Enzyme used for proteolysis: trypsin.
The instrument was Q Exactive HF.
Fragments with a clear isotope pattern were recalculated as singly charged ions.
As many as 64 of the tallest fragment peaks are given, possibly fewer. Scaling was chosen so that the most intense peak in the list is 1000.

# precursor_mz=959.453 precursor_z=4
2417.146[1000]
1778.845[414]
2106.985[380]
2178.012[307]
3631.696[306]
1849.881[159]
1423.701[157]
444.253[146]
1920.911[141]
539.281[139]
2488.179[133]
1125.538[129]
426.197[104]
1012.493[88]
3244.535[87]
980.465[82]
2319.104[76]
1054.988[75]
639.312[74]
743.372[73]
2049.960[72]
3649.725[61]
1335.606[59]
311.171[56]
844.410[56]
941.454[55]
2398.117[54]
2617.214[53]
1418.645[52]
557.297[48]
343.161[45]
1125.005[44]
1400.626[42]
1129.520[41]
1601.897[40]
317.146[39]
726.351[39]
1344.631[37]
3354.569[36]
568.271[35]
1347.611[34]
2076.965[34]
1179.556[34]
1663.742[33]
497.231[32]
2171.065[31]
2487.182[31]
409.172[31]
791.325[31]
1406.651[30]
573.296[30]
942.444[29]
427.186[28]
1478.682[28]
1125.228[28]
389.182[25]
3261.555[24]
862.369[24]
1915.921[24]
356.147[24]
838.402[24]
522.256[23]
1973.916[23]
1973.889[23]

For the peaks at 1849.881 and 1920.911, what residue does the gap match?
Spacing 71.030 -> alanine (A), residue mass 71.037.

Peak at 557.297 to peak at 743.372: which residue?
The distance between the peaks is 186.075, which fits the residue mass of tryptophan (W), 186.079.

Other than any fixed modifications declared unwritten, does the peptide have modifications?
No modification to report.

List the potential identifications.
DNLTLWTSSEAEAPAAAGEAAPEEPKADAPAAEEPKAE
Posterior probability: 99%
Competing matches: nothing close

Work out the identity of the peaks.
311.171 = internal APAA | 343.161 = b3 | 356.147 = internal PEE | 426.197 = b4-H2O | 427.186 = b4-NH3 | 444.253 = y4 | 539.281 = b5-H2O | 557.297 = b5 | 573.296 = y5 | 726.351 = b6-NH3 | 743.372 = b6 | 844.410 = b7 | 941.454 = y9 | 1012.493 = y10 | 1129.520 = b10-H2O | 1335.606 = y28-H2O^2 | 1344.631 = y28^2 | 1347.611 = b12 | 1400.626 = b13-H2O | 1418.645 = b13 | 1423.701 = y14 | 1778.845 = y17 | 1849.881 = y18 | 1920.911 = y19 | 2049.960 = y20 | 2106.985 = y21 | 2178.012 = y22 | 2417.146 = y25 | 2488.179 = y26 | 2617.214 = y27 | 3244.535 = b33-H2O